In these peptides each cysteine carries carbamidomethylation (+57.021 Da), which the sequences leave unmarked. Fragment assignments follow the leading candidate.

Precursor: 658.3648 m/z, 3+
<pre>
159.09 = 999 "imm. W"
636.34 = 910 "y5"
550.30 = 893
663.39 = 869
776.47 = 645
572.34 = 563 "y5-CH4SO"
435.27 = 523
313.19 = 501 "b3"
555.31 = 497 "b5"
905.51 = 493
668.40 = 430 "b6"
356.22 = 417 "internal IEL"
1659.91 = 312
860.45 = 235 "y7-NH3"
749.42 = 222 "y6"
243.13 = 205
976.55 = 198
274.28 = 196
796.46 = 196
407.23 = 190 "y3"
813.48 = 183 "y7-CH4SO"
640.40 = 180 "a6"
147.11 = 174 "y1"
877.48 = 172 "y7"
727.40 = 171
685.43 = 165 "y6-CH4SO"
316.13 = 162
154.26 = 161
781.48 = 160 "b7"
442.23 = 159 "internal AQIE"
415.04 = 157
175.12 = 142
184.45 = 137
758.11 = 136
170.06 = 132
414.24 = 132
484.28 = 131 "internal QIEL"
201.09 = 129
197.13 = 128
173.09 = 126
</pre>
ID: IAQIELIWEQLTQM[Oxidation]LK
P(correct): 99%
Alternatives: none
Modifications: oxidation on M14
Molecular formula: C90H149N21O26S
Theoretical neutral mass: 1972.0703 Da
Mass error: +1.1 ppm
Share of listed intensity explained: 50%
Order taken from the database: I1-Q3, I4-E5, W8-E9, T12-Q13, M14-L15
Apparently also in the isolation window: TAIQAEIDSAAELIDFIR [z=3] - b2 173.09, y1 175.12, y3 435.27, y4 550.30, y5 663.39, b7 727.40, y6 776.47, y7 905.51, y8 976.55

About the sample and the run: Species of origin: Drosophila melanogaster. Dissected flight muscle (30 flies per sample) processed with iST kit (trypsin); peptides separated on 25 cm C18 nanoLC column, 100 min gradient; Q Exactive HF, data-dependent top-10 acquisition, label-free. Sample conditions: material: flight muscle. The protein sample was treated with trypsin for digestion. Fragment spectra were generated by HCD and measured on Q Exactive HF.